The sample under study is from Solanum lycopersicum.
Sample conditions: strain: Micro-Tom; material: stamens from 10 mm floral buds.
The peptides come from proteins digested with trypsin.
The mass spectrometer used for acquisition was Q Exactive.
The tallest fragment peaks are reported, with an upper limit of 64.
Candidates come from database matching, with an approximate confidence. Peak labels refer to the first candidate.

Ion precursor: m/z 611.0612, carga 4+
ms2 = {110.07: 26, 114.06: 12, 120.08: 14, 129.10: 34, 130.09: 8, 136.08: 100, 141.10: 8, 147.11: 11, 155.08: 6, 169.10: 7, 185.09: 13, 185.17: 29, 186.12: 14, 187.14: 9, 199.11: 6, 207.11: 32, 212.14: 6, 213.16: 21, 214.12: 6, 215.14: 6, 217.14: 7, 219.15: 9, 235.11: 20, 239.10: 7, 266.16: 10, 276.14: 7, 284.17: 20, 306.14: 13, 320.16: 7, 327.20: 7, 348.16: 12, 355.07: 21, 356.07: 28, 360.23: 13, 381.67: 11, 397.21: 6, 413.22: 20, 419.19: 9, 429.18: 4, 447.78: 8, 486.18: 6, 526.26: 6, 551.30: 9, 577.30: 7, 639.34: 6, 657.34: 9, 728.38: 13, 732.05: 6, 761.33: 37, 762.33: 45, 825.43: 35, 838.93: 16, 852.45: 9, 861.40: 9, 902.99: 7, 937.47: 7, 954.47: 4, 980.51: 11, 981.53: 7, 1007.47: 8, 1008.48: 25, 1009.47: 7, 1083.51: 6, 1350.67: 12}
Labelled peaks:
mz,ion
147.11,y1
284.17,y2
657.34,y5
728.38,y6
825.43,y7
413.22,y7++
954.47,y8
1083.51,y9
1350.67,y12
838.93,y15++
902.99,y16++
114.06,b1
185.09,b2
348.16,b3
419.19,b4
129.10,y1-H2O
130.09,y1-NH3
266.16,y2-H2O
639.34,y5-H2O
320.16,a3
306.14,internal AYA
327.20,internal KPT
397.21,internal PGLE
429.18,internal PAEM
110.07,imm. H
136.08,imm. Y
Proposed sequence: (ac)-AAYAAM(ox)KPTKPGLEEPAEMIHK, 0.99
Mods: acetylation on the N-terminus and oxidation on M6
Elemental formula: C108H173N27O33S2
Monoisotopic mass: 2440.2131 Da
Precursor mass error: +1.1 ppm
Cleavages seen: 14 of 21
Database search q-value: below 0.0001
From protein: Small ribosomal subunit protein uS10 domain-containing protein (LOC101245205, A0A3Q7EMX2)
Protein's organism: Solanum lycopersicum
Order not fixed by the main ion series: A5-M6, P8-K10, P11-L13, E18-I20